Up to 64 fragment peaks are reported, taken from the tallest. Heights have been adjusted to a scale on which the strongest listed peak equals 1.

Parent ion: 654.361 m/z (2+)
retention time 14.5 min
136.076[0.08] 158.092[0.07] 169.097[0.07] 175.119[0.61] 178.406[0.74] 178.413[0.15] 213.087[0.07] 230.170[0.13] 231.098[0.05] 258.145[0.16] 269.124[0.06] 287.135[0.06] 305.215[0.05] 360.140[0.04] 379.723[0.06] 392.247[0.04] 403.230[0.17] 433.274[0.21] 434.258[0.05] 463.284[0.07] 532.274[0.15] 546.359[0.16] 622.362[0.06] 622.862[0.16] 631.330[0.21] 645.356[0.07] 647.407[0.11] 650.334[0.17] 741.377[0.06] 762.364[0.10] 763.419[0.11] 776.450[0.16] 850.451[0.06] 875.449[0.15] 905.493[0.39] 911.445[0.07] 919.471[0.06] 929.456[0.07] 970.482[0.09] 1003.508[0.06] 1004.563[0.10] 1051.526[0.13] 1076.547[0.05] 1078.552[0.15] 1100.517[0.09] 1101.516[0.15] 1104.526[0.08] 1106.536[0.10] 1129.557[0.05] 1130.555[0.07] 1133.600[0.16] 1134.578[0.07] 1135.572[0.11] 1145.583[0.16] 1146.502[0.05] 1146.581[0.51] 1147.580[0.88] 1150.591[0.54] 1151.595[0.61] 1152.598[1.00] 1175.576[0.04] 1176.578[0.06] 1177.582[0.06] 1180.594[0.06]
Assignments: y1-NH3 at 158.09, y1 at 175.12, y2-NH3 at 287.14, whole tag at 305.22, internal-TEE at 360.14, y3 at 403.23, b1 at 433.27, y4 at 532.27, b2 at 546.36, p-H2O++ at 645.36, b3 at 647.41, y6 at 762.36, b4 at 776.45, y7 at 875.45, b5 at 905.49, b6 at 1004.56, b7 at 1133.60
Interpretation: (+304.21)-QITEEVER (very strong)
Mods: a TMTpro tag on the N-terminus | Elemental formula: C49[13C]7H95N13[15N]2O20 | Share of listed intensity explained: 26% | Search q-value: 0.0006 | Residues the ladder does not order: none

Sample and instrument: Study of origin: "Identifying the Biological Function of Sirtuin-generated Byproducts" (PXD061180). The sample material stems from Homo sapiens. Experimental condition: strain: HCT116; material: cell lysate; extract: soluble fraction after 48-58 °C heat gradient; multiplexed treatments: water control, O-acetyl-ADP-ribose, ADP-ribose, nicotinamide, NAD, AMP (1 mM each). Protease for the digest: trypsin. Instrument = Orbitrap Fusion Lumos; fragmentation = HCD.